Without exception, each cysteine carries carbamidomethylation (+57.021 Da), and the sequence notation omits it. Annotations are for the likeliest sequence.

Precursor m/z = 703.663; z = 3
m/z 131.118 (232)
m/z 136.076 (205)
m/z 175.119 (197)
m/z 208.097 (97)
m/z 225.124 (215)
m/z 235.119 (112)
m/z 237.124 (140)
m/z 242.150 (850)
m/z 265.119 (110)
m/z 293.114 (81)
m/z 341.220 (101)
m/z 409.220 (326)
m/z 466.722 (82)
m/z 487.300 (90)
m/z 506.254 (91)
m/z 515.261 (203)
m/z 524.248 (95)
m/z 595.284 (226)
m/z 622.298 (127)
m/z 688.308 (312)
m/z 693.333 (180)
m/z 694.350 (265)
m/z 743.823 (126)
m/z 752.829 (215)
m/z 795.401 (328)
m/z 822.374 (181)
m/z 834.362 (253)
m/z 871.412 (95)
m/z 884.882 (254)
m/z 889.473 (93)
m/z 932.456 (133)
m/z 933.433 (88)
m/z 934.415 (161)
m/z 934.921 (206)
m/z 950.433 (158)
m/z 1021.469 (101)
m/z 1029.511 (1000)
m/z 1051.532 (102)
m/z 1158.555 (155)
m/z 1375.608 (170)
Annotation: 175.119: y(1) +R, 409.220: y(3) +AY, 524.248: y(4) +D, 595.284: y(5) +A, 694.350: y(6) +V, 795.401: y(7) +T, 932.456: y(8) +H, 1029.511: y(9) +P, 515.261: y(9)^2, 1158.555: y(10) +E, 1375.608: y(12) +GC, 688.308: y(12)^2, 752.829: y(13)^2 +E, 834.362: y(14)^2 +Y, 884.882: y(15)^2 +T, 934.415: y(16)^2 +V, 242.150: b(2) +LQ, 341.220: b(3) +V, 506.254: y(9)-H2O^2, 743.823: y(13)-H2O^2, 225.124: b(2)-NH3, 235.119: int. PH, 237.124: int. TY-CO, 265.119: int. TY, 293.114: int. YE, 136.076: Y immonium, 934.921: y(16)^2 M+1
Candidates, best first:
1. LQVTYEGCEPHTVADAYR: 99%
Modifications: only the fixed ones; Backbone bonds with an ion: 14 of 17; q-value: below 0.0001; Protein match: 1,4-alpha-glucan branching enzyme GlgB (glgB, P9WN45); Protein's organism: Mycobacterium tuberculosis; Precursor neutral mass: 2107.967 Da; Order taken from the database: L1-Q2, G7-C8, A16-Y17

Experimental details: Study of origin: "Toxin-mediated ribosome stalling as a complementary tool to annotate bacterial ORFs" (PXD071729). Species: Mycobacterium tuberculosis H37Rv. The digesting enzyme was trypsin. The spectra were recorded on Orbitrap Eclipse.